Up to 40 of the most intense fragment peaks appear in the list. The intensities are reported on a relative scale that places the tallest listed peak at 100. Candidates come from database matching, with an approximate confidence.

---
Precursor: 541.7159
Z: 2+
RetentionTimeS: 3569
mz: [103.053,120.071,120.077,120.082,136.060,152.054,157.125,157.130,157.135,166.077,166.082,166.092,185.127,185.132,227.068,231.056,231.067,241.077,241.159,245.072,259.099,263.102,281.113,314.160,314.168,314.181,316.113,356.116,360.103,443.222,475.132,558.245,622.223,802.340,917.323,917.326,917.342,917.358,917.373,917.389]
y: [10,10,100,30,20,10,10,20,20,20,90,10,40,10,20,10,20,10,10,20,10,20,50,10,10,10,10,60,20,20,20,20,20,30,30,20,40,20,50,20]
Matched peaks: 281.113 -> y2, 185.127 -> b2, 917.342 -> b8, 120.082 -> imm F, 157.135 -> a2, 263.102 -> y2-H2O, 360.103 -> int. DED, 443.222 -> b4, 475.132 -> int. DEDD, 558.245 -> b5, 314.168 -> b3
Ranking:
1) ALEEDEDDF - 0.99
Formula: C45H63N9O22
Protein: Uncharacterized protein (CHLRE_06g275650v5, A8HVA6)
Location: 480-488
Organism: Chlamydomonas reinhardtii
Order not fixed by the main ion series: A1-L2, E6-D7

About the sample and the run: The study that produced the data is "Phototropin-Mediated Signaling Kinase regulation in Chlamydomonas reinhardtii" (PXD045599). Organism(s): Chlamydomonas reinhardtii. Phosphoproteomics of Chlamydomonas reinhardtii wild type and phototropin mutant cells to find kinases in the phototropin signaling pathway. Cells were dark acclimated and then exposed to blue light. The digesting enzyme was trypsin. Spectra from TripleTOF 5600.